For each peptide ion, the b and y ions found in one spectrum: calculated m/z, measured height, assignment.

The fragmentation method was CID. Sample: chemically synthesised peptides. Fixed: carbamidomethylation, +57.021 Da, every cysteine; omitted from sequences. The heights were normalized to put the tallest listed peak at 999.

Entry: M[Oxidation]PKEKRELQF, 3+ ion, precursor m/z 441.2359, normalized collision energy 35
166.086	261	y1
187.099	1	b3^2
245.095	26	b2
251.620	1	b4^2
294.145	9	y2
315.668	1	b5^2
346.690	2	y5^2
373.190	9	b3
407.229	5	y3
410.737	153	y6^2
458.239	31	b7^2
475.259	42	y7^2
502.233	75	b4
514.781	95	b8^2
539.306	126	y8^2
578.811	999	b9^2
587.833	294	y9^2
630.328	3	b5
692.373	2	y5
786.429	2	b6
820.468	1	y6
949.510	1	y7
1028.556	1	b8

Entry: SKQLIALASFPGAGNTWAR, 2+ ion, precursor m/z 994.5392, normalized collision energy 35
344.193	4	b3
432.235	11	y3
457.277	23	b4
465.233	3	y9^2
530.313	5	b10^2
533.283	6	y4
538.767	1	y10^2
570.361	68	b5
578.840	5	b11^2
582.283	10	y11^2
607.351	3	b12^2
641.398	81	b6
647.326	12	y5
671.380	6	b14^2
674.344	4	y13^2
704.347	70	y6
709.862	11	y14^2
728.401	17	b15^2
754.482	161	b7
766.404	14	y15^2
775.385	23	y7
778.925	3	b16^2
825.519	302	b8
832.406	62	y8
886.976	26	y17^2
907.483	19	b18^2
912.551	217	b9
929.459	999	y9
1059.620	386	b10
1076.527	337	y10
1156.672	31	b11
1163.559	542	y11
1213.694	17	b12
1234.596	415	y12
1284.731	44	b13
1341.753	13	b14
1347.680	218	y13
1418.718	284	y14
1455.795	19	b15
1531.802	77	y15
1556.843	9	b16
1644.886	41	y16
1742.922	19	b17
1772.944	12	y17
1813.960	37	b18

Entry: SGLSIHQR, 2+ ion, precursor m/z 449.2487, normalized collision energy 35
145.061	5	b2
175.119	42	y1
258.145	45	b3
277.164	19	y4^2
298.164	2	b6^2
303.178	127	y2
320.680	175	y5^2
345.177	55	b4
362.193	5	b7^2
377.222	142	y6^2
405.733	61	y7^2
440.236	999	y3
458.261	13	b5
553.320	146	y4
595.320	77	b6
640.353	292	y5
723.378	29	b7
753.437	14	y6
810.458	1	y7

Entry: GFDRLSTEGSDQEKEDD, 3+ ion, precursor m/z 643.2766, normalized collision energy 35
205.097	4	b2
249.072	76	y2
295.158	2	b5^2
318.130	3	y5^2
320.124	5	b3
338.674	7	b6^2
378.114	15	y3
382.159	20	y6^2
389.198	10	b7^2
439.672	53	y7^2
453.719	59	b8^2
476.225	19	b4
482.230	36	b9^2
483.188	35	y8^2
506.209	120	y4
511.699	99	y9^2
525.746	63	b10^2
576.220	65	y10^2
583.260	154	b11^2
589.309	57	b5
626.744	43	y11^2
635.252	93	y5
647.289	9	b12^2
670.260	19	y12^2
676.341	57	b6
711.810	160	b13^2
726.802	6	y13^2
763.310	74	y6
775.858	161	b14^2
777.389	77	b7
804.853	17	y14^2
840.379	387	b15^2
862.366	68	y15^2
878.337	73	y7
897.892	999	b16^2
906.432	113	b8
935.901	1	y16^2
963.453	36	b9
965.369	38	y8
1022.391	71	y9
1050.485	25	b10
1151.433	6	y10
1165.512	22	b11
1252.481	1	y11
1293.571	1	b12
1422.613	7	b13

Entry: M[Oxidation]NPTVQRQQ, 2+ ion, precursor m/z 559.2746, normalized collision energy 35
262.086	313	b2
275.135	38	y2
280.151	20	y4^2
359.138	38	b3
380.209	5	y6^2
422.211	65	b7^2
428.735	616	y7^2
431.236	315	y3
460.186	72	b4
486.240	377	b8^2
658.363	141	y5
687.313	96	b6
759.411	96	y6
843.414	229	b7
856.464	999	y7
970.506	33	y8
971.473	242	b8

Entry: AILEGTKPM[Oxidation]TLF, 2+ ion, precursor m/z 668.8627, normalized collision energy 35
279.170	72	y2
298.213	142	b3
357.213	14	b7^2
376.704	3	y6^2
380.218	39	y3
427.228	232	y7^2
427.255	232	b4
479.257	29	b9^2
484.277	103	b5
520.260	28	y9^2
527.253	28	y4
529.781	485	b10^2
576.802	398	y10^2
585.324	403	b6
586.323	999	b11^2
624.306	941	y5
633.344	82	y11^2
713.419	417	b7
752.401	255	y6
810.472	13	b8
853.449	160	y7
910.470	578	y8
957.507	126	b9
1039.513	283	y9
1058.555	299	b10
1152.597	117	y10
1171.639	110	b11